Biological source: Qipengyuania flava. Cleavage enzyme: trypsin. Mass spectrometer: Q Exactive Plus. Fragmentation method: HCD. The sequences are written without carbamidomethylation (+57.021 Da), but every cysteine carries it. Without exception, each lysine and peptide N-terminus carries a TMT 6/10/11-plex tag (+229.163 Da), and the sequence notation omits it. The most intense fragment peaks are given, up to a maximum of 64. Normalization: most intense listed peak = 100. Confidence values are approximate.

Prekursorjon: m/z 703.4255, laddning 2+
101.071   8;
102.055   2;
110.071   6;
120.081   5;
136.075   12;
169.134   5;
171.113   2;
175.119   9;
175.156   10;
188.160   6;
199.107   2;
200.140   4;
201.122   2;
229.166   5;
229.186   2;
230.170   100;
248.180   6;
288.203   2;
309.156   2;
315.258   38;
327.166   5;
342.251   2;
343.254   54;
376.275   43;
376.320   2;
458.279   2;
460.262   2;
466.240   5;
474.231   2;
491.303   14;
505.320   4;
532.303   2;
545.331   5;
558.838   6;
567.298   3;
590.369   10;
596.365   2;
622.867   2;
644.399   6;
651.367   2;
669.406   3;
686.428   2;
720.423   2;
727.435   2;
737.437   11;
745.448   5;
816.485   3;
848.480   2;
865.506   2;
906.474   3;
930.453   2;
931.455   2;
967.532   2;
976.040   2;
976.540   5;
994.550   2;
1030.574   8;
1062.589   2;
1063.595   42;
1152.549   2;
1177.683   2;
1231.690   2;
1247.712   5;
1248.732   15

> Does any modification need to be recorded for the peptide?
The answer is no.

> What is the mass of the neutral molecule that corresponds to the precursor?
By the relation M = (m/z − 1.00728) × 2, M is 1404.836 Da.

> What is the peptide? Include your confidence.
LPTQFVDK, 0.99

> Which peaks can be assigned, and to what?
230.17,cleaved tag
343.25,b1
376.28,y1
1063.60,y7
315.26,a1
491.30,y2
737.44,y4
590.37,y3
1030.57,b7
101.07,Q immonium
327.17,int(PTQ)
120.08,F immonium
669.41,b4
816.49,b5
171.11,int(PT-28)
309.16,int(PTQ-18)
532.30,y7^2
199.11,int(PT)
474.23,int(PTQF)

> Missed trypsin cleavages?
Count: 0.

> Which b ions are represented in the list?
b1, b4, b5 and b7.